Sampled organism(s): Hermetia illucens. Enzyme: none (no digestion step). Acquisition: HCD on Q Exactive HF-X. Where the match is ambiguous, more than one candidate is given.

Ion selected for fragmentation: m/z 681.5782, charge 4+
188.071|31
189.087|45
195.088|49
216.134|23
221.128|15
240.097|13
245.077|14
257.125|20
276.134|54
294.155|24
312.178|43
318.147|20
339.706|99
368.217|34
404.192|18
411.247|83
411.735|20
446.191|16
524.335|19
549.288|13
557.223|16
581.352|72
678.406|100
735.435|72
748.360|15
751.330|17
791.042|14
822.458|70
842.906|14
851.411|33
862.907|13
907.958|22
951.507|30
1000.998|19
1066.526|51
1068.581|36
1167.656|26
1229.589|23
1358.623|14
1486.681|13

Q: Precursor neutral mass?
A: It is 2722.284 Da, since (m/z − 1.00728) × 4 gives that value.

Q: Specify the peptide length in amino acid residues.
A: Residue count: 23.

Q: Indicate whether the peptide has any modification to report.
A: None.

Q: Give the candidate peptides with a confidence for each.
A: STFQQMWISKQEYDESGPGIVHR
Confidence in the match: high

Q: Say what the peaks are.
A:
678.41 y6
339.71 y6++
411.25 y3
735.44 y7
581.35 y5
822.46 y8
276.13 internal-FQ
1066.53 y10
189.09 b2
312.18 y2
368.22 y7++
851.41 y15++
951.51 y9
1229.59 y11
216.13 internal-SK
907.96 y16++
257.13 internal-QQ
411.74 y8++
318.15 b3-H2O
1001.00 y17++
524.34 y4
404.19 internal-FQQ
842.91 y15-NH3++
1358.62 y12
245.08 internal-DE
1486.68 y13

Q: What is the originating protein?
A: Actin (HERILL_LOCUS11699, A0A7R8UYW5), residues 351 to 373; it is shared, with other genes numbering 1.

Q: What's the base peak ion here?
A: m/z 678.406 is y6: the last 6 residues (PGIVHR), charge 1+.